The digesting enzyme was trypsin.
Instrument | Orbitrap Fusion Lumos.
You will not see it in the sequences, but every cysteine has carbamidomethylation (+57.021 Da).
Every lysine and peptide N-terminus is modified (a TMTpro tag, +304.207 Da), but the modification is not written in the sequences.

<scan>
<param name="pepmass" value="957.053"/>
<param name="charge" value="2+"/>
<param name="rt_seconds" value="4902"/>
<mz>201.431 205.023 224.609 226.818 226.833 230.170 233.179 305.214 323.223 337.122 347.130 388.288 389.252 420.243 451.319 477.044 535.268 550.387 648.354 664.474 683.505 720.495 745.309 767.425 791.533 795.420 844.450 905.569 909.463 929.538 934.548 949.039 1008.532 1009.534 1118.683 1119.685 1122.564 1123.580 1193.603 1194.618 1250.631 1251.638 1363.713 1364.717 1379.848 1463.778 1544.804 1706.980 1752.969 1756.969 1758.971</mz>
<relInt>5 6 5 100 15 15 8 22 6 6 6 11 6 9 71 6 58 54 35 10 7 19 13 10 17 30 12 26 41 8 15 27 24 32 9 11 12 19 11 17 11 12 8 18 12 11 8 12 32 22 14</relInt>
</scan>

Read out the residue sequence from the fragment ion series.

Precursor neutral mass is 1912.091 Da (m/z 957.053, charge state 2+).

For the y series, read from the C-terminus and start from water plus a proton (19.018):
y1 451.319: +432.301 = K(+304.21)
y2 550.387: +99.068 = V
y4 720.495: +170.108 = a gap consistent with A + V, or G + L/I
y5 791.533: +71.038 = A
y6 905.569: +114.036 = N
y8 1118.683: +213.114 = a gap consistent with G + R, or N + V
Interval from the last y ion to the full peptide (MH+): 794.42 = a gap, left open

b ladder as read from the N-terminus, with a proton (1.007) as the base:
b1 420.243: +419.236 = perhaps D, after taking off the terminal +304.21
b2 535.268: +115.025 = D
b3 648.354: +113.086 = L/I
b4 795.420: +147.066 = F
b5 909.463: +114.043 = N
b6 1008.532: +99.069 = V
b7 1122.564: +114.032 = N
b8 1193.603: +71.039 = A
b9 1250.631: +57.028 = G
b10 1363.713: +113.082 = L/I
The whole peptide (MH+ - H2O) lies 531.38 above the last b ion, matching a gap consistent with K(+304.21) + V

These singly charged ions give only part of the sequence: {419.236}DLFNVNAGLVK. Read L as L or I.

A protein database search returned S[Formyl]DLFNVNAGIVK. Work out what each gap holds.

419.236 = [TMTpro]-S[Formyl] (calculated 419.234)
The peptide's calculated mass is 1912.092 Da.

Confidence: strong, 90%
Annotated peaks: 305.21 cleaved tag, 420.24 b(1), 451.32 y(1), 535.27 b(2), 550.39 y(2), 648.35 b(3), 720.50 y(4), 767.43 a(4), 791.53 y(5), 795.42 b(4), 905.57 y(6), 909.46 b(5), 1008.53 b(6), 1118.68 y(8), 1119.69 y(8) iso1, 1122.56 b(7), 1193.60 b(8), 1250.63 b(9), 1251.64 b(9) iso1, 1363.71 b(10)